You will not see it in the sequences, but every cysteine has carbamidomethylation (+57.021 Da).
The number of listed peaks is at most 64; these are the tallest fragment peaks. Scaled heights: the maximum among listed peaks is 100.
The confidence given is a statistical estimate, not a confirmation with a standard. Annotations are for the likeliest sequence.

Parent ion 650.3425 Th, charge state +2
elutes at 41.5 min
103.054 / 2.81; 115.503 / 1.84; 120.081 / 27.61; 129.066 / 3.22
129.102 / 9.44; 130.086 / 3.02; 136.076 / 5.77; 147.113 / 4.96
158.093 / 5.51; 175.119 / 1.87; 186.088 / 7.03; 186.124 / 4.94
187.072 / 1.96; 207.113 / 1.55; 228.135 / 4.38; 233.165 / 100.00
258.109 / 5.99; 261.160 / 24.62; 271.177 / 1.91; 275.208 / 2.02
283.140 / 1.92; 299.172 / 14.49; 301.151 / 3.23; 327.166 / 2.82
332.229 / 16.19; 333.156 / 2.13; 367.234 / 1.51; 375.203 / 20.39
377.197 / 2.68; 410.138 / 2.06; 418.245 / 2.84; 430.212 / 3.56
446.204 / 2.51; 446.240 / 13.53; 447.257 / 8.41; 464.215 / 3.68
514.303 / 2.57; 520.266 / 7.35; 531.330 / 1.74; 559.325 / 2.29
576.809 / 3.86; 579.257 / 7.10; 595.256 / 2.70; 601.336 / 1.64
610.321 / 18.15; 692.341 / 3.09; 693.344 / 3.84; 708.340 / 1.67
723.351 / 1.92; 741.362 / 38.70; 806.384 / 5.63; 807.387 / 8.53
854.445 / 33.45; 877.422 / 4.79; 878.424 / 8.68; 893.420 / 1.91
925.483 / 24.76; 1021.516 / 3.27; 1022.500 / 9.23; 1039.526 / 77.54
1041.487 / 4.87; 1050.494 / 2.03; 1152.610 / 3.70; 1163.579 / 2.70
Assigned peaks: {"F immonium": 120.081, "y1-H2O+": 129.102, "y1-NH3+": 130.086, "Y immonium": 136.076, "y1+": 147.113, "int NA-CO": 158.093, "int NA": 186.088, "int GK": 186.124, "int IN": 228.135, "a2+": 233.165, "b2+": 261.160, "y2+": 275.208, "int INA": 299.172, "int DGK": 301.151, "y3+": 332.229, "b3+": 375.203, "int MYD": 410.138, "a4+": 418.245, "int NALM": 430.212, "b4+": 446.240, "y4+": 447.257, "int YDGK": 464.215, "y9++": 520.266, "a5+": 531.330, "b5+": 559.325, "y10++": 576.809, "y5+": 610.321, "y6-H2O+": 723.351, "y6+": 741.362, "y7+": 854.445, "y8+": 925.483, "y9-H2O+": 1021.516, "y9-NH3+": 1022.500, "y9+": 1039.526, "y10+": 1152.610}
Potential peptides:
* FINALMYDGKK	0.99
Formula: C60H94N14O16S; Share of listed intensity explained: 84%; Bonds covered: 10 of 10; Protein match: Small ribosomal subunit protein uS7 (rpsG, A0AA86AK67); Position in protein: 25-35; Precursor neutral mass: 1298.670 Da; Stretches of unproven order: none
Likely also present: AGEYANLSDMAR, 2+, precursor 649.30. Ions: b2+ 129.066, y1+ 175.119, b3+ 258.109, y3+ 377.197, y5+ 579.257, y6+ 692.341, y7+ 806.384, y8+ 877.422

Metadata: The study covers Sulfurospirillum multivorans and Sulfurospirillum cavolei NBRC 109482. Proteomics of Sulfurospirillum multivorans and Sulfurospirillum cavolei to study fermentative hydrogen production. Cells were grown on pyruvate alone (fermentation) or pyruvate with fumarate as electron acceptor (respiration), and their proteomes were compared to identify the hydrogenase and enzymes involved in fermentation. The enzyme used for digestion was trypsin. The measurements used Orbitrap Fusion as the mass spectrometer and HCD for fragmentation.